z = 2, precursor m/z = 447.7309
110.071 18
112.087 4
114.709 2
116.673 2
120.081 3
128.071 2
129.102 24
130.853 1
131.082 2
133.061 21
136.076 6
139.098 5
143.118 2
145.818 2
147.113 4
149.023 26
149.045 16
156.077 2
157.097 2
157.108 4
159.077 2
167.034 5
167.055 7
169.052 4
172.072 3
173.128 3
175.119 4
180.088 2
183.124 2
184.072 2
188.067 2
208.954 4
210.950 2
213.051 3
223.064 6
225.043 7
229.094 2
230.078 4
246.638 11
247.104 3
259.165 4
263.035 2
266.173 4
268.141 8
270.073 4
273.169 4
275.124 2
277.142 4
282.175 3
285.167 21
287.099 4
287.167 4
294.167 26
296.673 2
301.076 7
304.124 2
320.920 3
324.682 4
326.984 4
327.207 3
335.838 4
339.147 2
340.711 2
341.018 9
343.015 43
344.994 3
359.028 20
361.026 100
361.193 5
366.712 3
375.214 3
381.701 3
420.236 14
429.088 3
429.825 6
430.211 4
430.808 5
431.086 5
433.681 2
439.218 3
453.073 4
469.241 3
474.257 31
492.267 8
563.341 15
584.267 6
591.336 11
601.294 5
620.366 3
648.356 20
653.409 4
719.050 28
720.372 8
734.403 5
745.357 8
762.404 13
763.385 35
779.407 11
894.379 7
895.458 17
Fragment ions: 110.071 [immonium H], 112.087 [immonium R-NH3], 133.061 [y1], 229.094 [y2-H2O], 230.078 [y2-NH3], 246.638 [b4 2+], 247.104 [y2], 266.173 [a2], 277.142 [b2-NH3], 287.099 [y3-NH3], 287.167 [b5-H2O 2+], 294.167 [b2], 304.124 [y3], 324.682 [b6 2+], 381.701 [b7 2+], 439.218 [p-NH3 2+], 469.241 [int PTVGN], 474.257 [b4-H2O], 492.267 [b4], 563.341 [a5], 584.267 [y6-NH3], 591.336 [b5], 601.294 [y6], 620.366 [a6], 648.356 [b6], 734.403 [a7], 762.404 [b7]
Plausible peptides:
1) RHPTVGNN, highly likely
Molecular formula: C36H59N15O12
Theoretical neutral mass: 893.4468 Da
Precursor error: +0.5 ppm
Explained intensity: 29%
Bond coverage: 5 of 7
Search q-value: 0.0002
Cleavage: one end was not made by the enzyme
Stretches of unproven order: R1-H2, P3-T4

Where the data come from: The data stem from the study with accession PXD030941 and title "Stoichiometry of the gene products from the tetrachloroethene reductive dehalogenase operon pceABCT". Proteolytic enzyme: trypsin. Data were collected on Orbitrap Exploris 480.